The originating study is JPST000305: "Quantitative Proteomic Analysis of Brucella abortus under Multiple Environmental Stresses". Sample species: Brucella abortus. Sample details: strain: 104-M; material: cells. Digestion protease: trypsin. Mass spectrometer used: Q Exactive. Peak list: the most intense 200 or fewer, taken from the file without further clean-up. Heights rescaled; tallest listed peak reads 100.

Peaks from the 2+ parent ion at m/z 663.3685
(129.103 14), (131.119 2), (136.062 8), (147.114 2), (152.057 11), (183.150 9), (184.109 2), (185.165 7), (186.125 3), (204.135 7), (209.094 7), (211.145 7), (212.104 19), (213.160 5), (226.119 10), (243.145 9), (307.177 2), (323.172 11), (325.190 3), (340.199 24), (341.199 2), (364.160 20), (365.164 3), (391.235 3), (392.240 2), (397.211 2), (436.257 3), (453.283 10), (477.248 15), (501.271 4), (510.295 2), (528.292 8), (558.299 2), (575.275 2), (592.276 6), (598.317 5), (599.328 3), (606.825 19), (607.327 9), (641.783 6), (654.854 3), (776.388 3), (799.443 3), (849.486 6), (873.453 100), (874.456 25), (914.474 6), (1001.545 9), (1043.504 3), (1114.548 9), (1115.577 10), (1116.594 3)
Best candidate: LPNKPLADIC(cam)GK - 0.99
Mods: carbamidomethylation on C10 | Calculated monoisotopic mass: 1324.7173 Da | From protein: 3-deoxy-manno-octulosonate cytidylyltransferase (kdsB, Q57FX6) | Position in protein: 20-31 | Taxon: Brucella abortus | Observed mass: 1324.722 Da | Residues the ladder does not order: L6-A7
Interpreted peaks: 129.103 (y1-H2O+) | 147.114 (y1+) | 183.150 (a2+) | 184.109 (internal PN-CO) | 186.125 (y2-H2O+) | 204.135 (y2+) | 211.145 (b2+) | 212.104 (internal PN) | 243.145 (internal NK) | 307.177 (b3-H2O+) | 325.190 (b3+) | 340.199 (internal PNK) | 341.199 (internal PNK M+1) | 364.160 (y3+) | 365.164 (y3+ M+1) | 397.211 (internal PLAD) | 436.257 (b4-NH3+) | 453.283 (b4+) | 477.248 (y4+) | 501.271 (y9++) | 510.295 (internal PLADI) | 558.299 (y10++) | 592.276 (y5+) | 598.317 (y11-NH3++) | 606.825 (y11++) | 607.327 (y11++ M+1) | 654.854 (precursor-NH3++) | 776.388 (y7+) | 849.486 (b8+) | 873.453 (y8+) | 874.456 (y8+ M+1) | 1001.545 (y9+) | 1115.577 (y10+)